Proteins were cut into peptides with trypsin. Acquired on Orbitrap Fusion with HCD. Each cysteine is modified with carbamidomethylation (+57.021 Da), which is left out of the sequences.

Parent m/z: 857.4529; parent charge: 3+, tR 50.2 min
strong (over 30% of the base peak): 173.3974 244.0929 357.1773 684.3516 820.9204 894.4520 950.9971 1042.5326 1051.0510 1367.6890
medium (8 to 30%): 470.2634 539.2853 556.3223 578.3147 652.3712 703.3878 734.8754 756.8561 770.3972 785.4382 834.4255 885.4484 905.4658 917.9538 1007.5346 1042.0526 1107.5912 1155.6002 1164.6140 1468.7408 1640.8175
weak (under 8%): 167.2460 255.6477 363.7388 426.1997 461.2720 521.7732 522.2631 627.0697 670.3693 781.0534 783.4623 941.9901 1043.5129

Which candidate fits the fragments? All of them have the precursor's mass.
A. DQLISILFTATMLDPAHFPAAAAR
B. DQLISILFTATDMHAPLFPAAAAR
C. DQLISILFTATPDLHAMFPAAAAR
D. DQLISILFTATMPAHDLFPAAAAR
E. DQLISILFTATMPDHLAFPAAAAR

The answer is DQLISILFTATPDLHAMFPAAAAR, option C. Matched b and y fragment ions: 19 for A, 19 for B, 25 for C, 19 for D and 19 for E.

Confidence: confident, 99%
Labelled peaks: 556.3223 [y6] | 703.3878 [y7] | 834.4255 [y8] | 905.4658 [y9] | 1042.5326 [y10] | 521.7732 [y10++] | 1155.6002 [y11] | 578.3147 [y11++] | 1367.6890 [y13] | 684.3516 [y13++] | 1468.7408 [y14] | 734.8754 [y14++] | 770.3972 [y15++] | 1640.8175 [y16] | 820.9204 [y16++] | 894.4520 [y17++] | 950.9971 [y18++] | 1007.5346 [y19++] | 1051.0510 [y20++] | 1107.5912 [y21++] | 244.0929 [b2] | 357.1773 [b3] | 470.2634 [b4] | 670.3693 [b6] | 783.4623 [b7] | 885.4484 [y17-H2O++] | 941.9901 [y18-H2O++] | 1042.0526 [y20-H2O++] | 539.2853 [b5-H2O] | 652.3712 [b6-H2O]